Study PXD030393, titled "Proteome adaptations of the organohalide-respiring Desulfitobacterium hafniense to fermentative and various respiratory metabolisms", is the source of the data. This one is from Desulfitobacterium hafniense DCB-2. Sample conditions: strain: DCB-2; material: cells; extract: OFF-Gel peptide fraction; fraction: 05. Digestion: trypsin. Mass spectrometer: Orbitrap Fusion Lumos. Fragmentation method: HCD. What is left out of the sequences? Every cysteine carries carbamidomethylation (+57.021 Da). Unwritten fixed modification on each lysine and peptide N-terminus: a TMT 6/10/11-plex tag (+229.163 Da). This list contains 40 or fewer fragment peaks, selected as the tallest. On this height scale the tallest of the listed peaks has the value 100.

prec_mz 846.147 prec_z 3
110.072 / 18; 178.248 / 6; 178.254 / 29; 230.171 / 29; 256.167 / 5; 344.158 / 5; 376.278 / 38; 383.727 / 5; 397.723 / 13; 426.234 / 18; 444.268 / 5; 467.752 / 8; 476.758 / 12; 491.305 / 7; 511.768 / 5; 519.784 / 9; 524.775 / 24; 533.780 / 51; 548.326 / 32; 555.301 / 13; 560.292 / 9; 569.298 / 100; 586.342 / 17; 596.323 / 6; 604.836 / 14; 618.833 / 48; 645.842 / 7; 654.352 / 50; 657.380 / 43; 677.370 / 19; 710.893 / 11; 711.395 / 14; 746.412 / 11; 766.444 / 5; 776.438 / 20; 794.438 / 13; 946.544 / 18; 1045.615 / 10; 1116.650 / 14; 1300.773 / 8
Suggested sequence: VDAAAHGTNAVAIAVVAVQ(+0.98)GDK
Confidence: firm, 99%
Calculated mass: 2535.4062 Da; Backbone bonds with an ion: 18 of 21; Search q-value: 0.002; Neutral mass: 2535.419 Da; Order not fixed by the main ion series: V1-D2, V16-A17
What each peak is:
- 110.072: imm H
- 230.171: whole tag
- 256.167: internal AIA
- 344.158: internal GTNA
- 376.278: y1
- 397.723: b6^2+
- 426.234: b7^2+
- 444.268: b2
- 467.752: b8-18^2+
- 476.758: b8^2+
- 491.305: y2
- 524.775: b9-18^2+
- 533.780: b9^2+
- 548.326: y3
- 560.292: b10-18^2+
- 569.298: b10^2+
- 586.342: b4
- 618.833: b11^2+
- 645.842: b12-17^2+
- 654.352: b12^2+
- 657.380: b5
- 677.370: y4
- 710.893: b13^2+
- 711.395: b13^2+ isotope
- 746.412: b14^2+
- 766.444: a6
- 776.438: y5
- 794.438: b6
- 946.544: y7
- 1045.615: y8
- 1116.650: y9
- 1300.773: y11